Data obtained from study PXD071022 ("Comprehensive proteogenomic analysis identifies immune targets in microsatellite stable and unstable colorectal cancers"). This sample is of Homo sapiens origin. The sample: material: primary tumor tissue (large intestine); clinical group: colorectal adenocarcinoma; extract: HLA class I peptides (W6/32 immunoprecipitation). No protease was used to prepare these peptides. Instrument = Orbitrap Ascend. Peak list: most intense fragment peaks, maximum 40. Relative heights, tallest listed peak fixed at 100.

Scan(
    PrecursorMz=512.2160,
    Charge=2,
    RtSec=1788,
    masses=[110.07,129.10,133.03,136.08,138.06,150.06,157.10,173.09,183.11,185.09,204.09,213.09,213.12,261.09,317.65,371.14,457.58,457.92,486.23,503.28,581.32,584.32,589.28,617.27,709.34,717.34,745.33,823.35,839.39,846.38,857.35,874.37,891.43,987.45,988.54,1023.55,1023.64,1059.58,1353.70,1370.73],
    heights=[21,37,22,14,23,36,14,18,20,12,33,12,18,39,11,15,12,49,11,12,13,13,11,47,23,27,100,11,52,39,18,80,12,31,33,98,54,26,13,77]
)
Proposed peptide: AEREMQEM, 99%
Formula: C39H66N12O16S2 | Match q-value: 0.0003 | From protein: UV-stimulated scaffold protein A (UVSSA, Q2YD98) | Position in protein: 178-185 | Observed mass: 1022.417 Da
Ion assignments:
b6	745.33
b7	874.37
b5	617.27
a7	846.38
y2-H2O	261.09
y1	150.06
a6	717.34
b7-NH3	857.35
a2	173.09
a5	589.28
b4	486.23
y6	823.35